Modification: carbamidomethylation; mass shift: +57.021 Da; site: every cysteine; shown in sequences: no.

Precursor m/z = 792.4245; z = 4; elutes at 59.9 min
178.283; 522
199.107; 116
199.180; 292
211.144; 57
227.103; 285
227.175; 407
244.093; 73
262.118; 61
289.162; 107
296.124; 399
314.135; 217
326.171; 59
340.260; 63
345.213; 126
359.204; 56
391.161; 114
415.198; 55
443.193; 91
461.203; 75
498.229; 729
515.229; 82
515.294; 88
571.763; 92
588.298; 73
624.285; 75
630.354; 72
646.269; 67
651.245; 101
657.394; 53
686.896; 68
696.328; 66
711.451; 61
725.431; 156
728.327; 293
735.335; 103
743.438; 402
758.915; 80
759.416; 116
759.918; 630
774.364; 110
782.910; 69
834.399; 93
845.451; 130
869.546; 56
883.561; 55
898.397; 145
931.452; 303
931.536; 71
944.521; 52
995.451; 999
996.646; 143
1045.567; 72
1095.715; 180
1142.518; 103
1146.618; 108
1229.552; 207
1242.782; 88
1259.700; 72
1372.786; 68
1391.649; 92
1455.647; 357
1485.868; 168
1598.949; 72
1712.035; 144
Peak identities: 1146.618: b10 | 1259.700: b11 | 1372.786: b12 | 1485.868: b13 | 1598.949: b14
Ranked matches:
1) LDQLLIVGMYLLIIYMCAYVTLEYQK (confidence 45%)

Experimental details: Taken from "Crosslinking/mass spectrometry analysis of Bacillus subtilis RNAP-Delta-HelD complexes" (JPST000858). enzyme=trypsin. Source instrument: Orbitrap Fusion Lumos.